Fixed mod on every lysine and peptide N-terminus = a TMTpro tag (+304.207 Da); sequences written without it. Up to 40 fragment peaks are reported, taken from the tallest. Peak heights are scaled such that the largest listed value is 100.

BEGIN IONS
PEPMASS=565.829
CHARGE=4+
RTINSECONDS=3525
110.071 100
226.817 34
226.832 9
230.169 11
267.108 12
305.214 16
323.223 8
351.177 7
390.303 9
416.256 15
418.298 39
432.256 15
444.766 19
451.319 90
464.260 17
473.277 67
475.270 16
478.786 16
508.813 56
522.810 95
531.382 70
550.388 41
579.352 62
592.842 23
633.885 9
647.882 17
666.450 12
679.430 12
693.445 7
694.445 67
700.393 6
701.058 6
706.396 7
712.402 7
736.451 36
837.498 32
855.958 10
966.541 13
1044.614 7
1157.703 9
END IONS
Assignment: LLYHGGVIHETGEVK [0.99]
PTMs: only the fixed ones; Chemical formula: C91[13C]14H168N22[15N]4O28; Calculated mass: 2259.2872 Da; Share of listed intensity explained: 82%; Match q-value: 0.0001; From protein: Peptide chain release factor 3 (prfC, Q6ML87); Location: 34-48; Order not shown by the fragments: none
Peak annotations: 110.07 = immonium H, 522.81 = b7++, 451.32 = y1, 531.38 = b2, 694.45 = b3, 473.28 = b6++, 579.35 = b8++, 550.39 = y2, 418.30 = b1, 736.45 = y4, 837.50 = y5, 444.77 = b5++, 647.88 = b9++, 475.27 = b10+++, 305.21 = intact tag, 432.26 = b9+++, 416.26 = b4++, 966.54 = y6, 679.43 = y3, 267.11 = int(HE), 666.45 = a3, 855.96 = b13++, 390.30 = a1, 1157.70 = b8, 1044.61 = b7, 351.18 = int(HGGV), 712.40 = b10++, 706.40 = y11-H2O++

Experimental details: Sample source (organism): Bdellovibrio bacteriovorus HD100. Sample conditions: strain: HD100 and K-12 MG1655; material: cell pellet; genotype: wild type; medium: Ca/HEPES buffer. Digest: trypsin. The measurements were made on Orbitrap Fusion Lumos.